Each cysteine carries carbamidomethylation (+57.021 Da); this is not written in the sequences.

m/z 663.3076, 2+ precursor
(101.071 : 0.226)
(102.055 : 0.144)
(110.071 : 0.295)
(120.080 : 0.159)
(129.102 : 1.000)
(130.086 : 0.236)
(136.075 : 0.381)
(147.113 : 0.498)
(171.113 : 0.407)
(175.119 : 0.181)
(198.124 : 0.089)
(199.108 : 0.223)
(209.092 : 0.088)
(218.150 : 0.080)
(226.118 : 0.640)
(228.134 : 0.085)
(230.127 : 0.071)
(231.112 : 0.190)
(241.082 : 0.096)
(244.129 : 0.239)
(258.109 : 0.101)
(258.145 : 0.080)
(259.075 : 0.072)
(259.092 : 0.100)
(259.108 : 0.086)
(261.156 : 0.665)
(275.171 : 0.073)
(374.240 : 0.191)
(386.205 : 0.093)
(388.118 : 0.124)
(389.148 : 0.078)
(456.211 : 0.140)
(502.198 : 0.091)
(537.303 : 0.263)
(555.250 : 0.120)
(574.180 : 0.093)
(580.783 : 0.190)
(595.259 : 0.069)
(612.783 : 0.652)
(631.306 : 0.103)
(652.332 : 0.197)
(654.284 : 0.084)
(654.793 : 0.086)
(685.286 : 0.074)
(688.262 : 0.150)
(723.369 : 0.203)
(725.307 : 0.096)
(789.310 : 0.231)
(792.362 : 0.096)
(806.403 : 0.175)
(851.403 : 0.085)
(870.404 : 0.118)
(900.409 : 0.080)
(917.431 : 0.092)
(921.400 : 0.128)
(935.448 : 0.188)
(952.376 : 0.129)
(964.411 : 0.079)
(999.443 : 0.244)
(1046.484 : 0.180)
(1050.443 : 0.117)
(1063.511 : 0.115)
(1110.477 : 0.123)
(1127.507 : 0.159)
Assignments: y1-H2O (129.10); y2 (261.16); y10++ (612.78); internal-PQ (226.12); y1 (147.11); a2 (171.11); imm. Y (136.08); y4 (537.30); y8 (999.44); y2-NH3 (244.13); y1-NH3 (130.09); b7 (789.31); imm. Q (101.07); b2 (199.11); y6 (723.37); y5 (652.33); y3 (374.24); y10-CH4SO++ (580.78); y8-CH4SO (935.45); y7-CH4SO (806.40); y9 (1127.51); internal-PQEM(ox)AD (688.26); imm. E (102.06); b4 (456.21); b8 (952.38); y9-NH3 (1110.48); y9-H2O++ (555.25); y7 (870.40); y9-CH4SO (1063.51); precursor-CH4SO++ (631.31); internal-QE (258.11); b7-CH4SO (725.31); internal-PQEM(ox) (502.20); internal-PQ-CO (198.12); precursor-NH3++ (654.79); internal-LN (228.13)
Best match: TPQEM(ox)ADYLNK
Est. probability: 99%
Mods: oxidation on M5; Formula: C56H88N14O21S; Precursor mass error: +2.8 ppm; Intensity explained: 75%; Bonds covered: 10 of 10; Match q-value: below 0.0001; Neutral mass: 1324.601 Da; Order not fixed by the main ion series: none

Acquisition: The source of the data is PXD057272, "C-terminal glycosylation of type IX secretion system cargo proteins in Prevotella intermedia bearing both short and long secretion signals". The sample under study is from Prevotella intermedia ATCC 25611 = DSM 20706. The protease used was trypsin. Instrument = Orbitrap Fusion Lumos.